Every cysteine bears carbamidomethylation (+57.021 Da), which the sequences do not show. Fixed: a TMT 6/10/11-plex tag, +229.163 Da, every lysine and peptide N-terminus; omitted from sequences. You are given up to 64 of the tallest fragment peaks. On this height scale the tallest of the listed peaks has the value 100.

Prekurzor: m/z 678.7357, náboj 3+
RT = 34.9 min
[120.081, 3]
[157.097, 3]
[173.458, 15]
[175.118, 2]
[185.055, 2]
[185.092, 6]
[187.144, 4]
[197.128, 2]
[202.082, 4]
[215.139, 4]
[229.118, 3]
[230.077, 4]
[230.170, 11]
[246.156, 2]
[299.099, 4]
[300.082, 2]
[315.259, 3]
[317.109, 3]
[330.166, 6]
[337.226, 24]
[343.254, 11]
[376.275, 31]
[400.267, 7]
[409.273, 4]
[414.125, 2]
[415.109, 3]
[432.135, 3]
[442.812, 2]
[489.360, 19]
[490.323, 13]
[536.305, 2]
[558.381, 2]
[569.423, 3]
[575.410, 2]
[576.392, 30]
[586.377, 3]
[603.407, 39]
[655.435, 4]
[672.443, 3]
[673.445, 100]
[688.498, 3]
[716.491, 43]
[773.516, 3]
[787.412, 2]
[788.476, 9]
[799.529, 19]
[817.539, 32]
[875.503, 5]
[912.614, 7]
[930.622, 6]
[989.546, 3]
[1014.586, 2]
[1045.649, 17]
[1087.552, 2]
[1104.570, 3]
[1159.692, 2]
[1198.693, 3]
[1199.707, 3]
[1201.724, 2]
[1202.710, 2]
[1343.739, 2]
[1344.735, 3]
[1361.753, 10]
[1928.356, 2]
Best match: IFLITLDNSDPSLK
Conf.: near certain
PTMs: only the fixed ones; Molecular formula: C88[13C]8H158N18[15N]2O27; Precursor mass error: +1.9 ppm; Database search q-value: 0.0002
What each peak is:
- 376.275: y1
- 489.360: y2
- 576.392: y3
- 673.445: y4
- 337.226: y4^2+
- 788.476: y5
- 875.503: y6
- 989.546: y7
- 1104.570: y8
- 343.254: b1
- 490.323: b2
- 603.407: b3
- 716.491: b4
- 817.539: b5
- 930.622: b6
- 1045.649: b7
- 1159.692: b8
- 1361.753: b10
- 558.381: y3-H2O
- 655.435: y4-H2O
- 1087.552: y8-NH3
- 799.529: b5-H2O
- 912.614: b6-H2O
- 1343.739: b10-H2O
- 1344.735: b10-NH3
- 315.259: a1
- 575.410: a3
- 688.498: a4
- 157.097: internal PS-CO
- 185.092: internal PS
- 187.144: internal IT-CO
- 197.128: internal IT-H2O
- 202.082: internal NS
- 215.139: internal IT
- 229.118: internal LD
- 230.077: internal DN
- 299.099: internal DNS-H2O
- 317.109: internal DNS
- 330.166: internal TLD
- 432.135: internal DNSD
- 120.081: immonium F
- 230.170: cleaved tag

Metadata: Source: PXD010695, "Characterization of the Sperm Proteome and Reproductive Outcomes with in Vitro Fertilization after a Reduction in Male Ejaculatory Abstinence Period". Organism(s): Homo sapiens. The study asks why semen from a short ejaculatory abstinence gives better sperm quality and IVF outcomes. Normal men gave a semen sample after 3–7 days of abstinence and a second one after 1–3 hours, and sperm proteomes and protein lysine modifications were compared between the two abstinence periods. Experimental condition: material: sperm from semen; clinical group: normal. Enzyme used for proteolysis: trypsin. Mass spectrometer: Orbitrap Fusion. Fragmentation method: HCD.